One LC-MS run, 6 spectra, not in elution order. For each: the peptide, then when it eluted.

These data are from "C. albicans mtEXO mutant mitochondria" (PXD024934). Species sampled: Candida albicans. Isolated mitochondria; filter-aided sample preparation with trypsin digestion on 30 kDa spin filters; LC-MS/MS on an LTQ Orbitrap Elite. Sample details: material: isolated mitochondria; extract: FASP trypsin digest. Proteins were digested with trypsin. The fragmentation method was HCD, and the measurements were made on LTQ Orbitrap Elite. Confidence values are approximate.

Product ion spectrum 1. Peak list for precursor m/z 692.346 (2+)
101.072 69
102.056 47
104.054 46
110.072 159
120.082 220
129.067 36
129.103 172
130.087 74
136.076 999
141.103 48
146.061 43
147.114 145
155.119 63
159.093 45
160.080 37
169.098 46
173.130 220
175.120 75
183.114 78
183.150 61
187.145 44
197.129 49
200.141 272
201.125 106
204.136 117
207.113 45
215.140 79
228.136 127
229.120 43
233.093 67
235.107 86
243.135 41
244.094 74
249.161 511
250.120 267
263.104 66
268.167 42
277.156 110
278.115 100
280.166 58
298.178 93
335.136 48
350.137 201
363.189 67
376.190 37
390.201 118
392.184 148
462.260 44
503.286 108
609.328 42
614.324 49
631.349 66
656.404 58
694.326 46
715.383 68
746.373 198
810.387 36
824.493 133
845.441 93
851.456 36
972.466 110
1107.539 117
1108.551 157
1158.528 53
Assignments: y1 = 147.114; y2 = 204.136; y4 = 390.201; y5 = 503.286; y6 = 631.349; y7 = 746.373; y8 = 845.441; y10 = 1107.539; b2 = 277.156; b3 = 392.184; y1-H2O = 129.103; y1-NH3 = 130.087; y6-NH3 = 614.324; a2 = 249.161; internal-ID-CO = 201.125; internal-ID = 229.120; internal-DF-CO = 235.107; internal-N[+0.9840]Q = 244.094; internal-DF = 263.104; internal-IDF = 376.190; Imm-Q = 101.072; Imm-E = 102.056; Imm-F = 120.082; Imm-Y = 136.076; y10 13C = 1108.551
Possible identities:
- YIDFVN[+0.9840]QLGEGK 98%
RT (min): 91.9

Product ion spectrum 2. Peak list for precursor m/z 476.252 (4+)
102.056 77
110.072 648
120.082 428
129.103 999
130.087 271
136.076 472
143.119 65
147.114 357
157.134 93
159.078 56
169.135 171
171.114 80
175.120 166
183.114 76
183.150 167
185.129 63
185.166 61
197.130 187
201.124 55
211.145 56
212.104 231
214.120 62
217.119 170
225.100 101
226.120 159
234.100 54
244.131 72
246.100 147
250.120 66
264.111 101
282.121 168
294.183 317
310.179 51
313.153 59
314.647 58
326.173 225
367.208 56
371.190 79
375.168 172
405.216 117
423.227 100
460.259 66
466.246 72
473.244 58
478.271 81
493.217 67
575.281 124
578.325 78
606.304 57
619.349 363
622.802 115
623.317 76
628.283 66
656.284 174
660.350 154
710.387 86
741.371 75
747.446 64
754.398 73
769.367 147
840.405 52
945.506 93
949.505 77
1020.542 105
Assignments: y1 = 147.114; y2 = 294.183; y3 = 423.227; y5 = 619.349; y5++ = 310.179; y6 = 747.446; y8 = 949.505; y9 = 1020.542; y13++ = 754.398; b2 = 171.114; b6 = 606.304; b7 = 769.367; y1-H2O = 129.103; y1-NH3 = 130.087; y3-H2O = 405.216; y8-H2O++ = 466.246; a2 = 143.119; a7 = 741.371; internal-LA-CO = 157.134; internal-AS = 159.078; internal-PV-CO = 169.135; internal-LA = 185.129; internal-PV = 197.130; internal-PN = 212.104; internal-SH = 225.100; internal-DK = 244.131; internal-GSH-H2O = 264.111; internal-GSH = 282.121; internal-PVE = 326.173; internal-PNY = 375.168; internal-PVEF = 473.244; Imm-E = 102.056; Imm-H = 110.072; Imm-F = 120.082; Imm-Y = 136.076
Possible identities:
- LGSHPNYLASDKPVEFK 99%
RT (min): 56.5

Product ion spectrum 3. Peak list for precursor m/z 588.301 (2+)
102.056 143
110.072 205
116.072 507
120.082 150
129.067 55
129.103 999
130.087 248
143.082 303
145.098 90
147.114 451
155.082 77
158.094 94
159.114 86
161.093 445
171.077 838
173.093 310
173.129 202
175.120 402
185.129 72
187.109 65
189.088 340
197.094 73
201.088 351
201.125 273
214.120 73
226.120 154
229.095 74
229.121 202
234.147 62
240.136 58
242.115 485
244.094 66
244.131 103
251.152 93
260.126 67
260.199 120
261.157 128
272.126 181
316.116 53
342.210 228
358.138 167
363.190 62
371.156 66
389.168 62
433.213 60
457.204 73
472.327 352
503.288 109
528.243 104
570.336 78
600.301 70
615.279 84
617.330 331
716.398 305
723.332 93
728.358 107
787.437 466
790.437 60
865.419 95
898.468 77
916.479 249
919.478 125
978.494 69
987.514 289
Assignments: y1 = 147.114; y2 = 260.199; y4 = 503.288; y5 = 617.330; y6 = 716.398; y7 = 787.437; y8 = 916.479; y9 = 987.514; b2 = 189.088; b3 = 260.126; b4 = 389.168; y1-H2O = 129.103; y1-NH3 = 130.087; y5-NH3 = 600.301; y8-H2O = 898.468; b2-H2O = 171.077; b3-H2O = 242.115; b4-H2O = 371.156; a2 = 161.093; internal-TA-CO = 145.098; internal-TA-H2O = 155.082; internal-TA = 173.093; internal-AE = 201.088; internal-VN = 214.120; internal-NN = 229.095; internal-NE = 244.094; internal-AEA = 272.126; internal-NNE = 358.138; internal-VNNE = 457.204; Imm-E = 102.056
Possible identities:
- STAEAVNNEIK 99%
RT (min): 31.0

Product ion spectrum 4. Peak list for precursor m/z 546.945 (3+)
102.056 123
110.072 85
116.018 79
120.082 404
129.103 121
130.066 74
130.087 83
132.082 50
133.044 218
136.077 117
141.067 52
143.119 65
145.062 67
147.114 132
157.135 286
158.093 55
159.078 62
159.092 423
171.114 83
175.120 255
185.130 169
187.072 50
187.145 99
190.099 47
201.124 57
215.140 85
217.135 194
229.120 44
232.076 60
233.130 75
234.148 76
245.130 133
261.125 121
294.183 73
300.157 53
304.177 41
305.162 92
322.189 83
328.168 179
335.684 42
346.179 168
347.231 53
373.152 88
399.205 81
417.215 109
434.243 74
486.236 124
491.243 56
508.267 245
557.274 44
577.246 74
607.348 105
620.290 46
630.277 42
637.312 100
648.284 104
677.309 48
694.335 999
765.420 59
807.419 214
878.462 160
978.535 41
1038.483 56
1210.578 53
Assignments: y1 = 175.120; y2 = 322.189; y3 = 508.267; y4 = 637.312; y5 = 694.335; y6 = 807.419; y7 = 878.462; y8 = 1038.483; y10 = 1210.578; b2 = 185.130; y1-NH3 = 158.093; y2-H2O = 304.177; y2-NH3 = 305.162; y3-NH3 = 491.243; y4-NH3 = 620.290; y5-NH3 = 677.309; a2 = 157.135; internal-IG-CO = 143.119; internal-GE-CO = 159.078; internal-IG = 171.114; internal-GE = 187.072; internal-PF-CO = 217.135; internal-AC[+57.0215] = 232.076; internal-PF = 245.130; internal-IGE = 300.157; internal-PFT-H2O = 328.168; internal-PFT = 346.179; internal-GEW = 373.152; internal-APFT = 417.215; internal-IGEW = 486.236; internal-PFTAC[+57.0215] = 577.246; internal-PFTAC[+57.0215]A = 648.284; Imm-E = 102.056; Imm-F = 120.082; Imm-C(cam) = 133.044; Imm-W = 159.092
Possible identities:
- IAPFTAC[+57.0215]AIGEWFR 99%
RT (min): 150.5

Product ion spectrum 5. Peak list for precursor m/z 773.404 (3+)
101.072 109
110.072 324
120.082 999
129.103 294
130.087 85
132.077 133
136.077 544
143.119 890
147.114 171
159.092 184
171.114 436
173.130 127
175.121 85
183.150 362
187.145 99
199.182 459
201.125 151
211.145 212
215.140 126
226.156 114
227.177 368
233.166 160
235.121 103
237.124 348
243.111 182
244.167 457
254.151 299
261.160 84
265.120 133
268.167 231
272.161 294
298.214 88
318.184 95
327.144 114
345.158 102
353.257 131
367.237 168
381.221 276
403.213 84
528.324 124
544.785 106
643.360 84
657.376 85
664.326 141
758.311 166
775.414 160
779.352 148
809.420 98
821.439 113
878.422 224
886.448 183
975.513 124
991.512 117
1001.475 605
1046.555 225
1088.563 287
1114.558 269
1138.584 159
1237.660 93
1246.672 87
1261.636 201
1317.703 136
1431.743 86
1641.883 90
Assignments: y1 = 147.114; y2 = 244.167; y5 = 643.360; y7 = 886.448; y8 = 1001.475; y9 = 1114.558; y10 = 1261.636; y12 = 1431.743; y14 = 1641.883; y14++ = 821.439; b2 = 171.114; b3 = 272.161; y1-H2O = 129.103; y1-NH3 = 130.087; y2-H2O = 226.156; b3-H2O = 254.151; a2 = 143.119; internal-PL-CO = 183.150; internal-IT-CO = 187.145; internal-PL = 211.145; internal-IT = 215.140; internal-LF-CO = 233.166; internal-HP = 235.121; internal-TY-CO = 237.124; internal-NQ = 243.111; internal-LF = 261.160; internal-TY = 265.120; internal-PLG = 268.167; internal-GLF = 318.184; internal-PLGLF = 528.324; Imm-Q = 101.072; Imm-H = 110.072; Imm-F = 120.082; Imm-Y = 136.077
Possible identities:
- GITYNQPLGLFIN[+0.9840]NEYVHPK 98%
RT (min): 123.4

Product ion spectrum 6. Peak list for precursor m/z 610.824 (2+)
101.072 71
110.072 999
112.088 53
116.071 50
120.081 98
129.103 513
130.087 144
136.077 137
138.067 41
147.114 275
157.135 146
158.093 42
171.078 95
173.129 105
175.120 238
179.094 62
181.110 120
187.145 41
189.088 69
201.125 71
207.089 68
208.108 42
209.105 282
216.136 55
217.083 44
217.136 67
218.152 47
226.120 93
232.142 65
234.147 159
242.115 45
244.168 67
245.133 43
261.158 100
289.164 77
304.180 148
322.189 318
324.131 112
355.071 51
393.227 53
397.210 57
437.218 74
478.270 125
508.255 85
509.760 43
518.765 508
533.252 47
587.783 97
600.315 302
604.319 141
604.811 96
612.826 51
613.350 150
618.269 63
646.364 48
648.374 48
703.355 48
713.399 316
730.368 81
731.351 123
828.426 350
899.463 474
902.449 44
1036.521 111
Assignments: y1 = 175.120; y5 = 600.315; y6 = 713.399; y7 = 828.426; y8 = 899.463; y9 = 1036.521; y9++ = 518.765; b3 = 322.189; b4 = 393.227; b5 = 508.255; y1-NH3 = 158.093; y9-H2O++ = 509.760; b3-H2O = 304.180; a2 = 157.135; internal-HA-CO = 181.110; internal-HA = 209.105; internal-PQ = 226.120; internal-HAD = 324.131; internal-ADLP = 397.210; internal-IHAD = 437.218; Imm-Q = 101.072; Imm-H = 110.072; Imm-R-NH3 = 112.088
Possible identities:
- AIHADLPQAER 99%
RT (min): 37.9